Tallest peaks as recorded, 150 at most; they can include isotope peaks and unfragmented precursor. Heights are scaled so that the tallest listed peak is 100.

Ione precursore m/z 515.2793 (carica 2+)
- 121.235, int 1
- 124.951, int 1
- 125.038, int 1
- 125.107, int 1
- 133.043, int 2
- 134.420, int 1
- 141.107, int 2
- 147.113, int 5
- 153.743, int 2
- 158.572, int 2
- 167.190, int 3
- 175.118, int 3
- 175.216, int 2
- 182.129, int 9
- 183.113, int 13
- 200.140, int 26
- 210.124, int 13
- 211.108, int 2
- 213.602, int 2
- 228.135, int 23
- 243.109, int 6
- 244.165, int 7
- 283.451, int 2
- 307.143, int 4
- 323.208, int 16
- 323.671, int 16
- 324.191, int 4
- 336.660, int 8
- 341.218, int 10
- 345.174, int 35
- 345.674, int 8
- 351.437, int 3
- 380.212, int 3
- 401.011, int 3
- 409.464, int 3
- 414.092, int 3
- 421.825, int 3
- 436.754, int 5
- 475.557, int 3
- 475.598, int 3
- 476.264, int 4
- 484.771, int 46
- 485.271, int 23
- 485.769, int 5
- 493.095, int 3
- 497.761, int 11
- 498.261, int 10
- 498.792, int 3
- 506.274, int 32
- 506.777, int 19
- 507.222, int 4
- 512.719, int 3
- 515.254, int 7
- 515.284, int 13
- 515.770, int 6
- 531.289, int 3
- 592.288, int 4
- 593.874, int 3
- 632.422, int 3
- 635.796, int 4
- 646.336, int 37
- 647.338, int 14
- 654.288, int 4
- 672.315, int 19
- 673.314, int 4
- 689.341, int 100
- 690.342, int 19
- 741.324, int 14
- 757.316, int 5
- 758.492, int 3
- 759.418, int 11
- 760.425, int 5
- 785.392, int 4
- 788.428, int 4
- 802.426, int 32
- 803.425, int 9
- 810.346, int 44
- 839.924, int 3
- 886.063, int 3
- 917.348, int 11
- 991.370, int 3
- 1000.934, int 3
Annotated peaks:
147.113	y1
307.143	y2
592.288	y4
689.341	y5
345.174	y5++
802.426	y6
228.135	b2
341.218	b3
672.315	y5-NH3
336.660	y5-NH3++
785.392	y6-NH3
210.124	b2-H2O
211.108	b2-NH3
323.208	b3-H2O
324.191	b3-NH3
200.140	a2
506.274	parent-H2O++
133.043	immonium C(cam)
345.674	y5++ M+1
506.777	parent-H2O++ M+1
673.314	y5-NH3 M+1
690.342	y5 M+1
803.425	y6 M+1
Top candidate: QVIPNK(carb)C(cam)K [probable]
Mods: carbamylation on K6 and carbamidomethylation on C7
Mass error: +0.3 ppm
Intensity explained: 49%
Backbone bonds with an ion: 5 of 7
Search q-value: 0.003
Measured neutral mass: 1028.544 Da
Order taken from the database: Q1-V2, N5-K6

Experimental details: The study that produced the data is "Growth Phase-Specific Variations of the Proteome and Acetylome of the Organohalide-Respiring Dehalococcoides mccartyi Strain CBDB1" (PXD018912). Sample organism: Dehalococcoides mccartyi CBDB1. Recorded for this sample: strain: CBDB1; material: cells; medium: carbonate-buffered synthetic medium with acetate, hydrogen and 1,2,3-trichlorobenzene. Enzymatic digestion was performed using trypsin.